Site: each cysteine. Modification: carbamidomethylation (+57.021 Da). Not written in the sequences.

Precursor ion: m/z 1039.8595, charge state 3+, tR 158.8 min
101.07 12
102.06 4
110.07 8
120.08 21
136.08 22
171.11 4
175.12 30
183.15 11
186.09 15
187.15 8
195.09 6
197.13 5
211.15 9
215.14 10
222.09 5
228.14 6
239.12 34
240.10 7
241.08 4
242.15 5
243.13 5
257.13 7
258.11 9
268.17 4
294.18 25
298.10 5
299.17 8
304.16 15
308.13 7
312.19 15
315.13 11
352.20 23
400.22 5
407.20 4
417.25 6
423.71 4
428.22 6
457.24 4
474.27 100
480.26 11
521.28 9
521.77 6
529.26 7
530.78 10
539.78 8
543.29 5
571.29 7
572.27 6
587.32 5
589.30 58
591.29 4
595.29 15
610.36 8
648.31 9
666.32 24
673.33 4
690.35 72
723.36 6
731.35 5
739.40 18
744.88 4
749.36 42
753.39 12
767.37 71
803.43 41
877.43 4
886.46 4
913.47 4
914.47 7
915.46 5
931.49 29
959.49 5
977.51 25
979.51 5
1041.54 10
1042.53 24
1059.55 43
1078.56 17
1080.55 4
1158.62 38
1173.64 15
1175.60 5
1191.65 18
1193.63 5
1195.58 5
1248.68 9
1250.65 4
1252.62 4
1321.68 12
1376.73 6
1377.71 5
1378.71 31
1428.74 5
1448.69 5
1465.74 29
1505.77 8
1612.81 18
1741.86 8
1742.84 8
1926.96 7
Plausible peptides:
- THLQDATPLTLGQEFSGYVQQLTN[Deamidated]GIER (confidence 0.99)
Molecular formula: C136H213N37O47
Theoretical neutral mass: 3116.5415 Da
Mass error: +4.9 ppm
Share of listed intensity explained: 88%
From protein: fumarate hydratase (FUM12, A0A1D8PKV4)
Position in protein: 212-239
Organism: Candida albicans
Fragment assignments: {"175.12": "y1", "304.16": "y2", "417.25": "y3", "474.27": "y4", "589.30": "y5", "690.35": "y6", "803.43": "y7", "931.49": "y8", "1059.55": "y9", "1158.62": "y10", "1321.68": "y11", "1378.71": "y12", "1465.74": "y13", "1612.81": "y14", "1741.86": "y15", "239.12": "b2", "352.20": "b3", "480.26": "b4", "595.29": "b5", "666.32": "b6", "767.37": "b7", "977.51": "b9", "1078.56": "b10", "539.78": "b10++", "1191.65": "b11", "1248.68": "b12", "1376.73": "b13", "1505.77": "b14", "753.39": "b14++", "400.22": "y3-NH3", "457.24": "y4-NH3", "571.29": "y5-H2O", "572.27": "y5-NH3", "913.47": "y8-H2O", "914.47": "y8-NH3", "1041.54": "y9-H2O", "1042.53": "y9-NH3", "521.28": "y9-H2O++", "648.31": "b6-H2O", "749.36": "b7-H2O", "423.71": "b8-H2O++", "530.78": "b10-H2O++", "1173.64": "b11-H2O", "587.32": "b11-H2O++", "171.11": "int(LG)", "183.15": "int(PL-CO)", "186.09": "int(GQ)", "187.15": "int(LT-CO)", "197.13": "int(LT-H2O)", "211.15": "int(PL)", "215.14": "int(LT)", "228.14": "int(VQ)", "240.10": "int(QE-H2O)", "242.15": "int(LQ)", "243.13": "int(IE)", "257.13": "int(QQ)", "258.11": "int(QE)", "294.18": "int(TPL-H2O)", "299.17": "int(LGQ)", "308.13": "int(SGY)", "312.19": "int(TPL)", "315.13": "int(QDA)", "407.20": "int(SGYV)", "428.22": "int(LQDA)", "610.36": "int(PLTLGQ)", "101.07": "imm. Q", "102.06": "imm. E", "110.07": "imm. H", "120.08": "imm. F", "136.08": "imm. Y"}

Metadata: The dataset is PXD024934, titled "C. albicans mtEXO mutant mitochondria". Sample from Candida albicans. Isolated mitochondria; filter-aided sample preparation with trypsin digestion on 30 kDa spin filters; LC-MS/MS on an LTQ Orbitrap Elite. Experimental condition: material: isolated mitochondria; extract: FASP trypsin digest. Proteins were digested with trypsin. Instrument: LTQ Orbitrap Elite (fragmentation by HCD).